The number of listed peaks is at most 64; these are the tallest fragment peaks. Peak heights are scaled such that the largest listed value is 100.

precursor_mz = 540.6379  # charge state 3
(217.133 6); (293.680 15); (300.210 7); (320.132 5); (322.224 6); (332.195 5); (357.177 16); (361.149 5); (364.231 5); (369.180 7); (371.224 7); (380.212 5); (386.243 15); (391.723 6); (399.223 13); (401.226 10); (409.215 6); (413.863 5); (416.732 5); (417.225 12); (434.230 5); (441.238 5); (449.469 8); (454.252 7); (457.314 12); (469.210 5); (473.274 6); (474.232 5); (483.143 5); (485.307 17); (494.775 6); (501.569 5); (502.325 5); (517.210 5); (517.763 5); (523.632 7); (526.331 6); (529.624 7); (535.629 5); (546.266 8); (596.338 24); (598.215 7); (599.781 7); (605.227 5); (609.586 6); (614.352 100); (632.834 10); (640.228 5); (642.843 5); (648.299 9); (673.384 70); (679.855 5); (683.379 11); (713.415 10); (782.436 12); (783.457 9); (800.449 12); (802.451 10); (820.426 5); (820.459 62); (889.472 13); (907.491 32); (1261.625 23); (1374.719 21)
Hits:
  KSIGVEVSFGNEILK (99%)
Modifications: none | Formula: C73H122N18O23 | Calculated monoisotopic mass: 1618.8930 Da | Precursor mass error: -0.7 ppm | Intensity explained: 58% | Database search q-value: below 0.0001 | From protein: Aspartate-semialdehyde dehydrogenase (asd, A0A0H3C356) | Observed mass: 1618.892 Da | Order not fixed by the main ion series: K1-G4, G10-N11, E12-K15
Fragment matches: internal NEI 357.177, b4 386.243, b8-H2O++ 391.723, internal IGVE 399.223, y8++ 454.252, a5 457.314, b5 485.307, y9-H2O++ 494.775, y4 502.325, b6-H2O 596.338, b6 614.352, y6 673.384, b7 713.415, b8-H2O 782.436, b8 800.449, y7-H2O 802.451, y7 820.459, y8-H2O 889.472, y8 907.491

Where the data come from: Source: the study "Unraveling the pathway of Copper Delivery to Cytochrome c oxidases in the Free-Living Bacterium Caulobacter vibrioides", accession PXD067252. Sample species: Caulobacter vibrioides NA1000. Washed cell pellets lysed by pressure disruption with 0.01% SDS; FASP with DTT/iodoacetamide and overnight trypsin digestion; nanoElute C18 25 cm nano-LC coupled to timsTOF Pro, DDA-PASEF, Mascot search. The sample: strain: NA1000; material: whole cells. Digestion: trypsin. Spectrometer: timsTOF Pro.